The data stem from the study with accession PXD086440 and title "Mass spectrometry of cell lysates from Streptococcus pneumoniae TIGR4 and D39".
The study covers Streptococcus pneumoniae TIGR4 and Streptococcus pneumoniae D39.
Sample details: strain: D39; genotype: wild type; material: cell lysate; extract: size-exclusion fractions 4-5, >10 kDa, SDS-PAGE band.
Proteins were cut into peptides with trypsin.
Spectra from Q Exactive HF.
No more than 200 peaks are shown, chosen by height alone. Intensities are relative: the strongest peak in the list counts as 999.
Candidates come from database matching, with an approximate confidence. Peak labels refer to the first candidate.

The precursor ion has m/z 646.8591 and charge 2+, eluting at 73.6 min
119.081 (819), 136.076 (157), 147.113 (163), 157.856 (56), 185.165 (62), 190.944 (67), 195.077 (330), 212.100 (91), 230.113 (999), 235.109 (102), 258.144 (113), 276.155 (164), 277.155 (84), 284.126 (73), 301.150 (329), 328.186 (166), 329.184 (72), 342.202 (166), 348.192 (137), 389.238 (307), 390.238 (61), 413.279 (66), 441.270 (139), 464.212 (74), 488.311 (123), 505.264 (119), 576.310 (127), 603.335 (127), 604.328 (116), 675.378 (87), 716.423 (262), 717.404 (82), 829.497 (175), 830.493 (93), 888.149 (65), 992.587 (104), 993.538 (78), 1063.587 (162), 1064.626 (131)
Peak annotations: 136.076 imm Y, 147.113 y1, 212.100 b2-H2O, 230.113 b2, 235.109 internal-AY, 258.144 y2-H2O, 276.155 y2, 277.155 internal-YL, 284.126 b3-NH3, 301.150 b3, 328.186 internal-LDV, 342.202 internal-LLD, 348.192 internal-AYL, 389.238 y3, 390.238 internal-YLL, 441.270 internal-LLDV, 464.212 b4, 488.311 y4, 505.264 internal-YLLD, 603.335 y5, 716.423 y6, 829.497 y7, 830.493 y7 M+1, 1063.587 y9
Assignment: TQAYLLDVIEK - very strong, 99%
Modified residues: none; Molecular formula: C59H97N13O19; Theoretical neutral mass: 1291.7024 Da; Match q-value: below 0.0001; Source protein: N-acetyldiaminopimelate deacetylase (SPD_1922, Q04I78); Location: 24-34; Stretches of unproven order: T1-Q2